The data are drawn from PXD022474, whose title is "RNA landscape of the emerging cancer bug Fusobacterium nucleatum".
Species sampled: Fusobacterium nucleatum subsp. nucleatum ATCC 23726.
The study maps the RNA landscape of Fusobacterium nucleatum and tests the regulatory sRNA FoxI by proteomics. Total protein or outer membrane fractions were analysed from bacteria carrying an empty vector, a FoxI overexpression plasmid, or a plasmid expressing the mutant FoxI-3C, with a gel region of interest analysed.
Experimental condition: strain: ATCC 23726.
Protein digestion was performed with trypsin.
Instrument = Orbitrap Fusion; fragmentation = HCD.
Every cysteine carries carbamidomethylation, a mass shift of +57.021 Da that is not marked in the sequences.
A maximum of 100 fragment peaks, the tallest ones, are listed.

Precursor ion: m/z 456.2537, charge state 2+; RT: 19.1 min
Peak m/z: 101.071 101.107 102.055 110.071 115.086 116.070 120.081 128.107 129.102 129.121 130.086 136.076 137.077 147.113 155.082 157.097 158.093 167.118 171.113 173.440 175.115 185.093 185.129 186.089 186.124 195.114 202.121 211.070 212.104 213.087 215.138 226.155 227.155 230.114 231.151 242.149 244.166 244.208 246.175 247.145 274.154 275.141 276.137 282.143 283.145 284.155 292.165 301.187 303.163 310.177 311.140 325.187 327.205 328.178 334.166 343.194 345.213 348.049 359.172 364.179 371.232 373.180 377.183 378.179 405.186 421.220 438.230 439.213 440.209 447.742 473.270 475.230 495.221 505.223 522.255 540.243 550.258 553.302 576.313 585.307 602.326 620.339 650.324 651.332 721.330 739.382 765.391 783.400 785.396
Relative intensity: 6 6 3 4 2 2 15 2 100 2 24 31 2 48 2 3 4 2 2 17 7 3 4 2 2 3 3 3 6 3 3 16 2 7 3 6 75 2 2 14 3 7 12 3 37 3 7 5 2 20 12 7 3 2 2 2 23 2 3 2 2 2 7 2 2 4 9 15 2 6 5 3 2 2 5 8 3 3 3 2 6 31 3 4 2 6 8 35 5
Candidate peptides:
1. KYFQTPK: confident, 99%
Modifications: none
Molecular formula: C44H66N10O11
Monoisotopic mass: 910.4913 Da
Error: +1.7 ppm
Cleavages seen: 6 of 6
Taxon: Fusobacterium nucleatum
Observed mass: 910.493 Da
Residues the ladder does not order: none
Peak annotations:
ion	m/z
immonium Q	101.071
a1	101.107
immonium F	120.081
y1-H2O	129.102
y1-NH3	130.086
immonium Y	136.076
y1	147.113
internal QT-H2O	212.104
y2-H2O	226.155
internal QT	230.114
y2	244.166
b2-H2O	274.154
b2-NH3	275.141
internal YF-CO	283.145
b2	292.165
internal YF	311.140
y3-H2O	327.205
y3	345.213
internal FQT-H2O	359.172
internal FQT	377.183
b3-H2O	421.220
prec-NH3++	447.742
y4	473.270
internal YFQT	540.243
y5-H2O	602.326
y5	620.339
b5-H2O	650.324
b6	765.391
y6	783.400